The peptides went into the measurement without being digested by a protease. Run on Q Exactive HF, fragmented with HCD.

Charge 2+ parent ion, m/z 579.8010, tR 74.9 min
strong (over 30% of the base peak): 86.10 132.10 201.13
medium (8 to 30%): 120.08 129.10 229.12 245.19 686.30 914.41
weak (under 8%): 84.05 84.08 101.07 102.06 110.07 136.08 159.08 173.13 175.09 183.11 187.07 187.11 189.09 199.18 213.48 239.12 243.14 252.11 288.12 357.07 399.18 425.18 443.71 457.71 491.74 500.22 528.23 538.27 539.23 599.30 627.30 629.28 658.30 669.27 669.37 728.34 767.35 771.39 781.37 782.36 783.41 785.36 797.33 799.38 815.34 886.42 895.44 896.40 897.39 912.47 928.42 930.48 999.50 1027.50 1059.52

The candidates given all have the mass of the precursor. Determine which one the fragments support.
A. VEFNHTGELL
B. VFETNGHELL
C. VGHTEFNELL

A (VEFNHTGELL). Matching the b and y ions to the spectrum gives 13 for A, 9 for B and 7 for C.

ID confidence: 99%
What each peak is: {"immonium E-H2O": 84.05, "immonium L/I": 86.10, "immonium E": 102.06, "immonium H": 110.07, "immonium F": 120.08, "y1": 132.10, "int TG": 159.08, "int GE": 187.07, "a2": 201.13, "b2": 229.12, "int HT": 239.12, "int EL": 243.14, "y2": 245.19, "int NH": 252.11, "int TGE": 288.12, "int FNH": 399.18, "int HTGE": 425.18, "b8(2+)": 457.71, "int FNHT": 500.22, "int EFNH": 528.23, "a5": 599.30, "b5": 627.30, "y6": 669.37, "b6": 728.34, "b7-H2O": 767.35, "y7": 783.41, "b7": 785.36, "a8": 886.42, "b8-H2O": 896.40, "b8-NH3": 897.39, "y8-H2O": 912.47, "b8": 914.41, "y8": 930.48, "a9": 999.50, "b9": 1027.50, "y9": 1059.52}